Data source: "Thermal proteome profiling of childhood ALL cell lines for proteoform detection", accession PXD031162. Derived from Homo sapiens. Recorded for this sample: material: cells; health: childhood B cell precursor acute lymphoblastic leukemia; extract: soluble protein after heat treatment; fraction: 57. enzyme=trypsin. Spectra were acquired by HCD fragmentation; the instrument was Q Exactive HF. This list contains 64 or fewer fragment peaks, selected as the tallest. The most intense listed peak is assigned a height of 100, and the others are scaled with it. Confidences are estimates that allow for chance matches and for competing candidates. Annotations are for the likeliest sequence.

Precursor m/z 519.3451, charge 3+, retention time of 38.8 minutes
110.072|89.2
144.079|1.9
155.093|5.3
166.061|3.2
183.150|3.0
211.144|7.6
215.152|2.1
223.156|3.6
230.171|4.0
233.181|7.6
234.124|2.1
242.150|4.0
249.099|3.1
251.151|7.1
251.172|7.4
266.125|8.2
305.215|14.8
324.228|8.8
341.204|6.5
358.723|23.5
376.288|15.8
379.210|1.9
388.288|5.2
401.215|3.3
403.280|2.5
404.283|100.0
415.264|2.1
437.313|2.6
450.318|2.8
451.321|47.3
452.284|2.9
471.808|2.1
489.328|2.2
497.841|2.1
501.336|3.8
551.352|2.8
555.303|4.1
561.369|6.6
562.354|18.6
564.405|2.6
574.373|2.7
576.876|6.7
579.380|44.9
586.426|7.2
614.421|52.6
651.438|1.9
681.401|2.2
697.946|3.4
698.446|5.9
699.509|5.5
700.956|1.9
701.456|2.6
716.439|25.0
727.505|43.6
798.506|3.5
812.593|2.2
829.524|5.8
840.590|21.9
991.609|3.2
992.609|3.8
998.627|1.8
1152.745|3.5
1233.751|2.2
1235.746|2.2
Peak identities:
110.07: immonium H
183.15: int PL-28
211.14: int PL
223.16: int LH-28
251.15: int LH
266.13: int HQ
305.22: tag ion
324.23: int PLL
358.72: y3(2+)
376.29: a1
379.21: int LHQ
404.28: b1
415.26: y4(2+)
437.31: int PLLL
451.32: y1
471.81: y5(2+)
489.33: b6(2+)
501.34: b2
561.37: y2-18
562.35: y2-17
574.37: int PLLLH
576.88: y7(2+)
579.38: y2
586.43: a3
614.42: b3
699.51: a4
716.44: y3
727.51: b4
812.59: a5
829.52: y4
840.59: b5
1152.75: y7
Possible peptides:
1) [+304.2071]-VPLLLHQK[+304.2071] [99%]
PTMs: a TMTpro tag on the N-terminus and a TMTpro tag on K8; Chemical formula: C61[13C]14H128N14[15N]4O16; Matched intensity: 84%; Backbone bonds with an ion: 7 of 7; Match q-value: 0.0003; Protein match: Transcription termination factor 2 (TTF2, Q9UNY4); Protein positions: 568-575; Measured neutral mass: 1555.013 Da